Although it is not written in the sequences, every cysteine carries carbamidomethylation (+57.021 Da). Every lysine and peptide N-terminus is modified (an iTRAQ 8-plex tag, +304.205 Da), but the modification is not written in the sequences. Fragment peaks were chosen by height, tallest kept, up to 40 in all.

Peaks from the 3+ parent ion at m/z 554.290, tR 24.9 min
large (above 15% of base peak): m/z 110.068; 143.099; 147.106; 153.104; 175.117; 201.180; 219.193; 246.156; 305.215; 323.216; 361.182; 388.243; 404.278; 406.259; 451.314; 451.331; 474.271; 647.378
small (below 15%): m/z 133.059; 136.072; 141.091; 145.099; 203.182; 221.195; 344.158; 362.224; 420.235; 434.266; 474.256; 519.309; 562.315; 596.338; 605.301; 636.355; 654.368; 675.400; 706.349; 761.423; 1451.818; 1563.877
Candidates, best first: {"TFTTAETMLN(deam)AR": "99%"}
Mods: deamidation on N10
Molecular formula: C64[13C]7H117N18[15N]O24S
Matched intensity: 36%
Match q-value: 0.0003
Precursor neutral mass: 1659.848 Da
Peak identities: y2 (246.156), y1 (175.117), b1 (406.259), y3 (361.182), y4 (474.271), y3-17 (344.158), b3-18 (636.355), y5 (605.301), b3 (654.368), y6 (706.349)

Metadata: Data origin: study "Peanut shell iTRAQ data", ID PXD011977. The sample material stems from Arachis hypogaea. Recorded for this sample: run type: fraction series; material: shell; extract: high-pH reversed-phase peptide fraction; itraq channels: mixed treatment conditions. Protease: trypsin. The spectra were recorded on TripleTOF 5600.